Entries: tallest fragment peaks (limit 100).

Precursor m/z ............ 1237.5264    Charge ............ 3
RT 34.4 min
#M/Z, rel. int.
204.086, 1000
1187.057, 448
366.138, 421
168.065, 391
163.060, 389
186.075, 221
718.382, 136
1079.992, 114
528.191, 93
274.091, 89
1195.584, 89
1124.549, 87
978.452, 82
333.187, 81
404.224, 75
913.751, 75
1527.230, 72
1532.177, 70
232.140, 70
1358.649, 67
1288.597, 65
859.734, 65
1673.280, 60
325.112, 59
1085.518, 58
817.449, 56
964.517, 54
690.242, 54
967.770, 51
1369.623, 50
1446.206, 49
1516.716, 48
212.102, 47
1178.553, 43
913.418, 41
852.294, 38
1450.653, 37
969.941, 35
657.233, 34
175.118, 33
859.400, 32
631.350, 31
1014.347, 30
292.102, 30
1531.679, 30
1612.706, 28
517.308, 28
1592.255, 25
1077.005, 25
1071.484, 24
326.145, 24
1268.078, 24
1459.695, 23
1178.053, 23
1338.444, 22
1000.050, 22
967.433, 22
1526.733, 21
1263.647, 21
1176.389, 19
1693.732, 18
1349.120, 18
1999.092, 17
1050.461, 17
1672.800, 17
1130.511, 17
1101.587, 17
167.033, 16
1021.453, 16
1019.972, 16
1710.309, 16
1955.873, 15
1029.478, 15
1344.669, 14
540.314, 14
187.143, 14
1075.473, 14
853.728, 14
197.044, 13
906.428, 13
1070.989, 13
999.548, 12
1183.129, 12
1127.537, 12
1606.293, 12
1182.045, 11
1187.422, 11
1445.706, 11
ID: ITPNNNGTYAC(cam)FVSNLATGR carrying about 1541 Da of N-glycan of unsettled composition
Certainty: 90%
Fragment annotation: 175.118 is y1, 232.140 is y2, 333.187 is y3, 404.224 is y4, 517.308 is y5, 631.350 is y6, 718.382 is y7, 817.449 is y8, 964.517 is y9, 1124.549 is y10, 1195.584 is y11, 1358.649 is y12, 1459.695 is y13, 1516.716 is y14, 978.452 is y18^2, 1178.553 is y11-17, 969.941 is y18-17^2, 1019.972 is y19-18^2, 187.143 is a2, 168.065 is oxonium HexNAc-2H2O, 186.075 is oxonium HexNAc-H2O, 204.086 is oxonium HexNAc, 366.138 is oxonium HexHexNAc, 528.191 is oxonium Hex2HexNAc, 859.400 is Y2^3, 913.418 is Y3^3, 967.433 is Y4^3, 1021.453 is Y5^3, 1085.518 is Y0^2, 1187.057 is Y1^2, 1288.597 is Y2^2, 1369.623 is Y3^2, 1450.653 is Y4^2, 1531.679 is Y5^2, 212.102 is internal PN, 326.145 is internal PNN, 859.734 is Y2^3 iso1, 913.751 is Y3^3 iso1, 967.770 is Y4^3 iso1, 1532.177 is Y5^2 iso1

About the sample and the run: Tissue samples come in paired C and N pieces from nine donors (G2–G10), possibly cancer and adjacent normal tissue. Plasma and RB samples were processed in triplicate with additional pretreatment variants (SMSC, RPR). The digestion used trypsin. Tandem mass spectra were obtained by HCD.